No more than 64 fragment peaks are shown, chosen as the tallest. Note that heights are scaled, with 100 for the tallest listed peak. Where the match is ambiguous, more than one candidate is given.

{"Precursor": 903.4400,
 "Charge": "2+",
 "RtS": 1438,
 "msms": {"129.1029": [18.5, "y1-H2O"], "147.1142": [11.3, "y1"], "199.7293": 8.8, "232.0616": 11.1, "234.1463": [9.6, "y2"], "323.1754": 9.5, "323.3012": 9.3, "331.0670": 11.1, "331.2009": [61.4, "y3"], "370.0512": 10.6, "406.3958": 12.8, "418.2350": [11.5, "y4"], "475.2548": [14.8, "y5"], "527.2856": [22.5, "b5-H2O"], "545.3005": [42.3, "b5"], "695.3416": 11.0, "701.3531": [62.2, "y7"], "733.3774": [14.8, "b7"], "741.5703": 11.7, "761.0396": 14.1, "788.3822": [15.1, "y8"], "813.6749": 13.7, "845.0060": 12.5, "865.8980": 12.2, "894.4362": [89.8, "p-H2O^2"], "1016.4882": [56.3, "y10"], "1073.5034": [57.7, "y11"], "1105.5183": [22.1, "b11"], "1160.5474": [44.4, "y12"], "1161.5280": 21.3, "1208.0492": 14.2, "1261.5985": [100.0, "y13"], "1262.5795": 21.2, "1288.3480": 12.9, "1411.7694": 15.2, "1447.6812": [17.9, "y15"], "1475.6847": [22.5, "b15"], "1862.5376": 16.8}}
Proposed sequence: KTESVTSGPMSPEGSPSK (firm)
Monoisotopic mass: 1804.8513 Da
Precursor error: +7.8 ppm
Bonds covered: 12 of 17
From protein: Beta-adducin (ADD2, P35612)
Location: 683-700
Precursor neutral mass: 1804.865 Da

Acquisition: Material from Homo sapiens was analysed. Dissociation method: HCD.